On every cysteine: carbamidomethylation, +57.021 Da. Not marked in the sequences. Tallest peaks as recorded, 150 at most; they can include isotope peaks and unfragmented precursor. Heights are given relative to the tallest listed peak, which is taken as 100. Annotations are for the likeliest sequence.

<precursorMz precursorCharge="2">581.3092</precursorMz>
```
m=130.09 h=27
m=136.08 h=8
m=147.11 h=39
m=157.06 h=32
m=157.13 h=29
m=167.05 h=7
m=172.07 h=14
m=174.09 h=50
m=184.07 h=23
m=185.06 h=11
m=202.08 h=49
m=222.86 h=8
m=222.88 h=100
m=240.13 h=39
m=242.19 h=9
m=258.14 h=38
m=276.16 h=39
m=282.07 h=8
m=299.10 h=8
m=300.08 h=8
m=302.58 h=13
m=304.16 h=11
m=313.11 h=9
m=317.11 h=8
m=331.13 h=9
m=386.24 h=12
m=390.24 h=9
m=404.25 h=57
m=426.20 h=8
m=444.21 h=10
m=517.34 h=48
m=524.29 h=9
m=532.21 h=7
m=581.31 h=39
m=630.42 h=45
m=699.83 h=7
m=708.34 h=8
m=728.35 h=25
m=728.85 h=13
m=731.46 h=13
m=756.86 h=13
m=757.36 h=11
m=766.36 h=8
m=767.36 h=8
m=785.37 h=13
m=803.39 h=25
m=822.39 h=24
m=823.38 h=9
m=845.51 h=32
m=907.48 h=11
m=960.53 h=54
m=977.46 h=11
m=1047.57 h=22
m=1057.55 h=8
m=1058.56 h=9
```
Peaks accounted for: 130.09 y(1)-NH3 | 147.11 y(1) | 174.09 a(2) | 184.07 b(2)-H2O | 185.06 b(2)-NH3 | 202.08 b(2) | 242.19 internal-IK | 258.14 y(2)-H2O | 276.16 y(2) | 299.10 b(3)-H2O | 300.08 b(3)-NH3 | 313.11 internal-DNT-H2O | 317.11 b(3) | 331.13 internal-DNT | 386.24 y(3)-H2O | 404.25 y(3) | 444.21 internal-DNTL | 517.34 y(4) | 524.29 y(9)++ | 581.31 parent++ | 630.42 y(5) | 731.46 y(6) | 845.51 y(7) | 960.53 y(8) | 1047.57 y(9)
Candidate sequences: {"NSDNTLIKEK": 0.99}
Formula: C48H84N14O19 | Calculated mass: 1160.6037 Da | Share of listed intensity explained: 58% | Backbone bonds with an ion: 9 of 9 | Order taken from the database: none

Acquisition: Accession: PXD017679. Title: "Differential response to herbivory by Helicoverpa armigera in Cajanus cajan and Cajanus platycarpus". Sample organism: Cajanus cajan. Digestion enzyme: trypsin. The data come from Q Exactive HF.